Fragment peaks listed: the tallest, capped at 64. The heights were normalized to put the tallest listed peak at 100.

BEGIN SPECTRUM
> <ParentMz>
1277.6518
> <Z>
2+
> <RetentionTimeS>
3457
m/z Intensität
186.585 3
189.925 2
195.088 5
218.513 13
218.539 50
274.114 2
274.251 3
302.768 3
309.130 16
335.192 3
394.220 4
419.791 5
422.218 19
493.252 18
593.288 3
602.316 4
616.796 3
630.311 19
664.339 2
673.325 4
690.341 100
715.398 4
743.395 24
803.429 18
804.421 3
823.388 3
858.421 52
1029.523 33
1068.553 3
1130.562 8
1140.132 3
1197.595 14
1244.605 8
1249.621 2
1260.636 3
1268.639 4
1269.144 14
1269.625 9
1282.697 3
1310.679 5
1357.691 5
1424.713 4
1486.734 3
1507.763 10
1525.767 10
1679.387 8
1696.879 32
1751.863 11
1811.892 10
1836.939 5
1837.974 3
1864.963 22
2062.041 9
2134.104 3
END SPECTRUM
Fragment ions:
| m/z | ion |
|---|---|
| 335.19 | y(3) |
| 593.29 | y(6) |
| 690.34 | y(7) |
| 803.43 | y(8) |
| 1029.52 | y(10) |
| 1130.56 | y(11) |
| 1244.61 | y(12) |
| 1357.69 | y(13) |
| 1486.73 | y(14) |
| 1696.88 | y(16) |
| 1811.89 | y(17) |
| 2062.04 | y(19) |
| 195.09 | b(2) |
| 309.13 | b(3) |
| 422.22 | b(4) |
| 493.25 | b(5) |
| 630.31 | b(6) |
| 743.40 | b(7) |
| 858.42 | b(8) |
| 1068.55 | b(10) |
| 1197.60 | b(11) |
| 1310.68 | b(12) |
| 1424.71 | b(13) |
| 1525.77 | b(14) |
| 1751.86 | b(16) |
| 1864.96 | b(17) |
| 673.33 | y(7)-NH3 |
| 1507.76 | b(14)-H2O |
| 394.22 | a(4) |
| 602.32 | a(6) |
| 715.40 | a(7) |
| 1268.64 | precursor-H2O 2+ |
| 1269.14 | precursor-NH3 2+ |
Matches: {"GHNIAHLDPLEINTPELPGNSSTK": "99%"}
Modifications: none
Formula: C110H176N32O38
Calculated monoisotopic mass: 2553.2823 Da
Error: +2.6 ppm
Backbone bonds with an ion: 16 of 23
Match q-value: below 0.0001
Protein match: 2-oxoglutarate dehydrogenase, mitochondrial (Ogdh1, A8JNU6)
Location: 141-164
Organism: Drosophila melanogaster
Precursor neutral mass: 2553.289 Da
Order taken from the database: G1-H2, P9-L10, P15-E16, G19-S21, S22-K24

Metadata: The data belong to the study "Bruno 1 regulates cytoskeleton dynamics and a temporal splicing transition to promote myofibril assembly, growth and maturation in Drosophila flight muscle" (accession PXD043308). Organism(s): Drosophila melanogaster. The sample: material: flight muscle. Digestion of the proteins employed trypsin. MS2 spectra: HCD, acquired on Q Exactive HF.